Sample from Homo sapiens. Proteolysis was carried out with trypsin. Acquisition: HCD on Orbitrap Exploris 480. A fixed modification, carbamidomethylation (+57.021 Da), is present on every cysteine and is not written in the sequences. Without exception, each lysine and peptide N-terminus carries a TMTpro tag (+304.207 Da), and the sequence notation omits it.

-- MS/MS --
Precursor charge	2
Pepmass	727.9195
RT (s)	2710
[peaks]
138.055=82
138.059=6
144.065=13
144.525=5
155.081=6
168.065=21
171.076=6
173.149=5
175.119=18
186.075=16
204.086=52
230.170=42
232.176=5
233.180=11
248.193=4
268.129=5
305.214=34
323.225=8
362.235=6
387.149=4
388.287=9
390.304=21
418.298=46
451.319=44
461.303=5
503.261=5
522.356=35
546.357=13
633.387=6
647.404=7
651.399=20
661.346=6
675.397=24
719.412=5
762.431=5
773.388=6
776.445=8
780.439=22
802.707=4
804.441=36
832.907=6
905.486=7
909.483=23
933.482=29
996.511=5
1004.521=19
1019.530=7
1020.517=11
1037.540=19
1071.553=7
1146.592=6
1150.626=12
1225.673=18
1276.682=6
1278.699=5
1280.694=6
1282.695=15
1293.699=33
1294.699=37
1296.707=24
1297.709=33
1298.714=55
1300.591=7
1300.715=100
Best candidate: LQEEEAK
P(correct): 99%
Modified residues: only the fixed ones
Chemical formula: C51[13C]14H109N11[15N]4O21
Theoretical neutral mass: 1453.8274 Da
Precursor mass error: -2.0 ppm
Matched intensity: 38%
Protein: Filamin A-interacting protein 1-like (FILIP1L, Q4L180)
Position in protein: 705-711
Species: Homo sapiens
Residues the ladder does not order: none
Marked peaks: 418.30 [b(1)], 451.32 [y(1)], 804.44 [b(4)], 522.36 [y(2)], 305.21 [cleaved tag], 933.48 [b(5)], 675.40 [b(3)], 909.48 [y(5)], 780.44 [y(4)], 390.30 [a(1)], 651.40 [y(3)], 1004.52 [b(6)], 1037.54 [y(6)], 546.36 [b(2)], 1020.52 [y(6)-17], 776.45 [a(4)], 1019.53 [y(6)-18], 905.49 [a(5)], 647.40 [a(3)], 633.39 [y(3)-18], 762.43 [y(4)-18], 719.41 [precursor-17^2+], 387.15 [int QEE]